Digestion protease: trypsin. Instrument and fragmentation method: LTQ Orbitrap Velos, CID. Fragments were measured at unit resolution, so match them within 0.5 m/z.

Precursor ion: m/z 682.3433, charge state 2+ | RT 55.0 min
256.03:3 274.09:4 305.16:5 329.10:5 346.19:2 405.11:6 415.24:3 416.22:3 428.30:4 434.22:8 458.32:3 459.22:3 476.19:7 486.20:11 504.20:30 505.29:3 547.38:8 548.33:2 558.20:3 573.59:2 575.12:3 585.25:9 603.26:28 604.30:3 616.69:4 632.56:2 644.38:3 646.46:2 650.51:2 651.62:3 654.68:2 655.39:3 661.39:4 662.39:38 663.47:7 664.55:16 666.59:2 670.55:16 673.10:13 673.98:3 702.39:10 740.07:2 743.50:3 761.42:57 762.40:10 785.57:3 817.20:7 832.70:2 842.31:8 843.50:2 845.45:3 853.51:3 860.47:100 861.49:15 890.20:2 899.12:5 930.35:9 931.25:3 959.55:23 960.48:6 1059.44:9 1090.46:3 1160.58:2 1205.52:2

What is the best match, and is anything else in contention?
ASDMVVVDLETGK 0.99

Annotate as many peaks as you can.
  305.16 y3
  434.22 y4
  547.38 y5
  662.39 y6
  761.42 y7
  860.47 y8
  959.55 y9
  1205.52 y11
  274.09 b3
  405.11 b4
  504.20 b5
  603.26 b6
  702.39 b7
  930.35 b9
  1059.44 b10
  1160.58 b11
  416.22 y4-H2O
  644.38 y6-H2O
  256.03 b3-H2O
  486.20 b5-H2O
  585.25 b6-H2O
  476.19 a5
  673.10 prec-H2O^2
  505.29 b5+i
  548.33 y5+i
  604.30 b6+i
  663.47 y6+i
  762.40 y7+i
  861.49 y8+i
  931.25 b9+i
  960.48 y9+i